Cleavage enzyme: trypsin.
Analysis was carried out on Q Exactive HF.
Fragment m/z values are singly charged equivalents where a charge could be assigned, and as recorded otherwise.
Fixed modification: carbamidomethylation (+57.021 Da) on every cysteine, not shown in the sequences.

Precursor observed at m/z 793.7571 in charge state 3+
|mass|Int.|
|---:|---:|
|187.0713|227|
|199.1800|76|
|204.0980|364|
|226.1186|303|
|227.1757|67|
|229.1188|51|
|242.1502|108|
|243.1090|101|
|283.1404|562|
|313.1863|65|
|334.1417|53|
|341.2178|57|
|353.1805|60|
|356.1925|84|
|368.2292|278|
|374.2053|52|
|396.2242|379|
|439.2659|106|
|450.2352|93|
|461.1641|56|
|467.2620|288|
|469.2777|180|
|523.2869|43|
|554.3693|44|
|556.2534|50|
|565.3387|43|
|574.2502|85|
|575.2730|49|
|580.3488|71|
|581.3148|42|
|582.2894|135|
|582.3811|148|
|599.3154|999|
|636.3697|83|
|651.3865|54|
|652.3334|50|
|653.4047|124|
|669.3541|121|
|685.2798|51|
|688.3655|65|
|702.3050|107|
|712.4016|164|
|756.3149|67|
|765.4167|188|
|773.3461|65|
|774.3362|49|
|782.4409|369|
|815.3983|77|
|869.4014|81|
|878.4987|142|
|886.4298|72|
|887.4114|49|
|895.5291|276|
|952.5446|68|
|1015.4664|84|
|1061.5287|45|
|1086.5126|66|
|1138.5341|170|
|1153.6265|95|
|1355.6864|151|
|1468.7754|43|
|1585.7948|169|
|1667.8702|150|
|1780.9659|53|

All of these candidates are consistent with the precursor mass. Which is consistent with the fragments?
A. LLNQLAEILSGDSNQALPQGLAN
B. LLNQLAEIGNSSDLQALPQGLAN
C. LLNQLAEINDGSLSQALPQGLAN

The answer is B. Totals of matched b and y ions: 13 for A, 16 for B and 13 for C.

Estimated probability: 99%
Ions assigned: 599.3154 [y6], 283.1404 [internal PQG], 396.2242 [internal LPQG], 782.4409 [b7], 204.0980 [y2], 226.1186 [internal PQ], 467.2620 [internal PQGLA], 895.5291 [b8], 187.0713 [y2-NH3], 765.4167 [b7-NH3], 469.2777 [b4], 712.4016 [y7], 1355.6864 [b13], 1667.8702 [b16], 878.4987 [b8-NH3], 582.2894 [y6-NH3], 653.4047 [b6], 242.1502 [internal QL], 243.1090 [internal NQ], 1153.6265 [b11], 356.1925 [y4-H2O], 636.3697 [b6-NH3], 199.1800 [a2], 952.5446 [b9], 227.1757 [b2], 313.1863 [internal QLA], 341.2178 [b3], 1780.9659 [b17], 374.2053 [y4], 229.1188 [internal DL], 565.3387 [b5-NH3], 1468.7754 [b14]